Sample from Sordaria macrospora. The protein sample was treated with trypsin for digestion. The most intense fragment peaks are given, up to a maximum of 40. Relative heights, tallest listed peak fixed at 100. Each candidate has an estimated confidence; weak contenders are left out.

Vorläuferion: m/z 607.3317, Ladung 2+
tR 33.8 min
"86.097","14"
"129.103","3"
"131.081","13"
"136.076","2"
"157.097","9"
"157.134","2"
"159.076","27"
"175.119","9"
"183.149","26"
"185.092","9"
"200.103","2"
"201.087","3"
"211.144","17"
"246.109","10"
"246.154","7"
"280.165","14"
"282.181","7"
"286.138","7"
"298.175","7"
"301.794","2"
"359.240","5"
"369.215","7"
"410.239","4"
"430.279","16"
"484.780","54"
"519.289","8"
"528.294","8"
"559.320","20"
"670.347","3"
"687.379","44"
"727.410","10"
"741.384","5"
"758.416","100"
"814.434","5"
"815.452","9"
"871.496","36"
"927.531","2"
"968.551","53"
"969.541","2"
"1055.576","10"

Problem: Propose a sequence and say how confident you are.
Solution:
1) SASPLAQEALAR [0.99]

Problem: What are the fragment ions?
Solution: 86.097 = imm(L/I); 131.081 = a2; 157.097 = internal SP-CO; 159.076 = b2; 175.119 = y1; 183.149 = internal PL-CO; 185.092 = internal SP; 200.103 = internal AQ; 201.087 = internal EA; 211.144 = internal PL; 246.109 = b3; 246.154 = y2; 280.165 = internal SPL-H2O; 282.181 = internal PLA; 298.175 = internal SPL; 359.240 = y3; 369.215 = internal ASPL; 410.239 = internal PLAQ; 430.279 = y4; 484.780 = y9++; 519.289 = y10-H2O++; 528.294 = y10++; 559.320 = y5; 670.347 = y6-NH3; 687.379 = y6; 741.384 = y7-NH3; 758.416 = y7; 871.496 = y8; 968.551 = y9; 1055.576 = y10

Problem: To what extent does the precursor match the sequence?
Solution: The computed m/z is 607.3304; the error is therefore +2.1 ppm.